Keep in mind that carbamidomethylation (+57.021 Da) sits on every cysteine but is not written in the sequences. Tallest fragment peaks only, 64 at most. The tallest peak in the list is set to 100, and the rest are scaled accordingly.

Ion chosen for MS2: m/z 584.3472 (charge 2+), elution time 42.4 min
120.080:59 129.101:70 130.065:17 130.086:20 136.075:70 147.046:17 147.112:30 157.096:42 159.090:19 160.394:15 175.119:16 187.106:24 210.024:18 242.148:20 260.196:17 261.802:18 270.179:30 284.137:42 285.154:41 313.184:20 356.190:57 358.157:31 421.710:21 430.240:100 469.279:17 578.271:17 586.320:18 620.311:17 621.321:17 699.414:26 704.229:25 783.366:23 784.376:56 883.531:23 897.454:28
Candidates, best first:
1. (carb)-LQAILGVPWK	strong, 90%
Monoisotopic mass: 1166.6812 Da | Bonds covered: 6 of 9 | Residues the ladder does not order: L5-V7, P8-W9
Interpreted peaks:
120.080 59 unknown
129.101 70 a1
130.065 17 unknown
130.086 20 y1-NH3
136.075 70 unknown
147.046 17 unknown
147.112 30 y1
157.096 42 b1
159.090 19 Imm-W
160.394 15 unknown
175.119 16 unknown
187.106 24 unknown
210.024 18 unknown
242.148 20 unknown
260.196 17 unknown
261.802 18 unknown
270.179 30 internal-LGV
284.137 42 internal-PW
285.154 41 b2
313.184 20 internal-QAI
356.190 57 b3
358.157 31 unknown
421.710 21 unknown
430.240 100 y3
469.279 17 b4
578.271 17 unknown
586.320 18 unknown
620.311 17 unknown
621.321 17 unknown
699.414 26 y6
704.229 25 unknown
783.366 23 unknown
784.376 56 unknown
883.531 23 y8
897.454 28 unknown

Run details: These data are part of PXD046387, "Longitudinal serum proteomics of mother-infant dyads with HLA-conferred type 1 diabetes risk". The biological material was derived from Homo sapiens. Sample conditions: material: cord blood serum; clinical group: HLA-conferred type 1 diabetes risk; time: birth. The sample was digested using trypsin. Spectra from Q Exactive HF, fragmentation method HCD.